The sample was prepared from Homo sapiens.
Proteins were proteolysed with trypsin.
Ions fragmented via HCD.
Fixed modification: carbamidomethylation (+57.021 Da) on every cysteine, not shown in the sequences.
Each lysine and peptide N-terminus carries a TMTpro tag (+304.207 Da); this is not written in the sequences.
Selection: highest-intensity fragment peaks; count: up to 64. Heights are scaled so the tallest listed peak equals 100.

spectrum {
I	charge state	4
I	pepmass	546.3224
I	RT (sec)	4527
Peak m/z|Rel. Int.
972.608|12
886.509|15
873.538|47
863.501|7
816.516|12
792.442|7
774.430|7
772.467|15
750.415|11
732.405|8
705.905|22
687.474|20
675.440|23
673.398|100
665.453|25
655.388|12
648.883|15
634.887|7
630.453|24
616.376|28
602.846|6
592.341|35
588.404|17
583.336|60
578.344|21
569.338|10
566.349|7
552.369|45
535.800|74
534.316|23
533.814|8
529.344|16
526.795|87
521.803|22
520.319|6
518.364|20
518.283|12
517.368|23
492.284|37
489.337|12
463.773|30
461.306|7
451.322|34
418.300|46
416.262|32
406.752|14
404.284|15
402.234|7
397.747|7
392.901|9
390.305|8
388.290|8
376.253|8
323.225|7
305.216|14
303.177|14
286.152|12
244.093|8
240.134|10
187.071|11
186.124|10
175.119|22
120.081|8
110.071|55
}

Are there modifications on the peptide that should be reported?
No reportable modification.

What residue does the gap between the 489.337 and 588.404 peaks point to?
The spacing comes out at 99.067. That corresponds to valine (V), residue mass 99.068.

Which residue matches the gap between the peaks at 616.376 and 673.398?
Subtraction gives 57.022, which matches the residue mass of glycine (G) (57.021).

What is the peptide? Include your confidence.
ALVSHNGSLINVGSLLQR (prob. 99%)

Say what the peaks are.
y1 175.119
y2 303.177
y3 416.262
y4 529.344
y5 616.376
y6 673.398
y7 772.467
y8 886.509
b1 376.253
b2 489.337
b3 588.404
b4 675.440
b5(2+) 406.752
b6(2+) 463.773
b7(2+) 492.284
b8(2+) 535.800
b9(2+) 592.341
b10(2+) 648.883
b11(2+) 705.905
y2-17 286.152
y6-18 655.388
b5-18(2+) 397.747
b8-18(2+) 526.795
b9-18(2+) 583.336
Imm-H 110.071
cleaved tag 305.216

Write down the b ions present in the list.
b1, b2, b3, b4, b5, b6, b7, b8, b9, b10 and b11.

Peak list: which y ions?
y1, y2, y3, y4, y5, y6, y7 and y8.